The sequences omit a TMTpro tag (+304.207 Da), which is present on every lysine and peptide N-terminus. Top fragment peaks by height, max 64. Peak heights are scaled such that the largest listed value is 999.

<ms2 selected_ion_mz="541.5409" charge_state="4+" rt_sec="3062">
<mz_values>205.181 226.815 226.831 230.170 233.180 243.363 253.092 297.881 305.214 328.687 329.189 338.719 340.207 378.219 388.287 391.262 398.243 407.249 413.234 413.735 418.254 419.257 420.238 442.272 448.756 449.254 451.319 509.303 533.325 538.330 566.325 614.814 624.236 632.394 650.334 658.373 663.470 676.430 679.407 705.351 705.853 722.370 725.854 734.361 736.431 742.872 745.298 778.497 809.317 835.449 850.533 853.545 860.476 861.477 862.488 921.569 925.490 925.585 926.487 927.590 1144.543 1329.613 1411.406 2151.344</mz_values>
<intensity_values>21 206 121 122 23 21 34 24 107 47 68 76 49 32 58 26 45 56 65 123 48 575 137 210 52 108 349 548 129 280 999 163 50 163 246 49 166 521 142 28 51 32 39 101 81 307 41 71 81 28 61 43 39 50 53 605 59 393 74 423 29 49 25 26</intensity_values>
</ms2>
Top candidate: NFIGQADNADHPQK
Confidence: 99%
Mods: only the fixed ones | Calculated monoisotopic mass: 2162.1366 Da | Precursor mass error: -1.0 ppm | Share of listed intensity explained: 46% | Cleavages seen: 9 of 13 | Neutral mass: 2162.134 Da
Fragment assignments: 253.092 DH internal; 305.214 whole tag; 338.719 y3²⁺; 391.262 a1; 407.249 y4²⁺; 419.257 b1; 451.319 y1; 538.330 a2; 566.325 b2; 614.814 y8²⁺; 650.334 y9²⁺; 676.430 y3; 679.407 b3; 705.351 y10-H2O²⁺; 705.853 y10-NH3²⁺; 734.361 y11-NH3²⁺; 736.431 b4; 742.872 y11²⁺

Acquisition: Enzyme: trypsin. The instrument used was Orbitrap Fusion Lumos.